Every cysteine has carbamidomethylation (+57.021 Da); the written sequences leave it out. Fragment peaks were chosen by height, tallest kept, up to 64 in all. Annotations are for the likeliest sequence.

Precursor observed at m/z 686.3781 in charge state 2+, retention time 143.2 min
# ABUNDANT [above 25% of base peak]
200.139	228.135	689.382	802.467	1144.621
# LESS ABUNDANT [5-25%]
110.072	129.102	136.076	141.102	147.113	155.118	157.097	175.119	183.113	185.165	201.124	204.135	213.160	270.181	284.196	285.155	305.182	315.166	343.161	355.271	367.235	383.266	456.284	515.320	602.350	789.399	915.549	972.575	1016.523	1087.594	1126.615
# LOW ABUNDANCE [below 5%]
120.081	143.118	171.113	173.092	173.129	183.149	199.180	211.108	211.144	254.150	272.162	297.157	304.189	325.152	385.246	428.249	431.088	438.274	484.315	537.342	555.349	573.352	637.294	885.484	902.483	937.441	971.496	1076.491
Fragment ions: {"a2": 200.139, "y12": 1144.621, "y8": 802.467, "b2": 228.135, "y7": 689.382, "y5": 515.320, "int. GII": 284.196, "y1-H2O": 129.102, "int. IS-H2O": 183.113, "y11": 1087.594, "y6": 602.350, "y10": 972.575, "y3": 305.182, "y2": 204.135, "int. IGN(deam)G": 343.161, "y9": 915.549, "b3": 285.155, "y1": 147.113, "y12-H2O": 1126.615, "int. IS": 201.124, "int. LTG": 272.162, "int. IS-CO": 173.129, "int. IG": 171.113, "int. PL": 211.144, "int. IG-CO": 143.118, "b2-NH3": 211.108, "int. LTG-H2O": 254.150, "int. PL-CO": 183.149}
Rank 1: NIGN(deam)GIISSPLTGK [0.99]
Elemental formula: C59H102N16O21
Calculated monoisotopic mass: 1370.7405 Da
Mass error: +0.8 ppm
Protein match: Ubiquitin carboxyl-terminal hydrolase 36 (USP36, Q9P275)
Location: 456-469
Protein's organism: Homo sapiens

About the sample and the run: Species of origin: Homo sapiens. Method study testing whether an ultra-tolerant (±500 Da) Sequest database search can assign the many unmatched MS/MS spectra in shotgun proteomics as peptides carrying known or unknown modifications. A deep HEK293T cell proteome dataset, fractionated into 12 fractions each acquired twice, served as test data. The sample: strain: HEK293T; material: cells; method: Q Exactive, data-dependent MS/MS. Protein digestion was performed with trypsin. How were the ions fragmented? By HCD.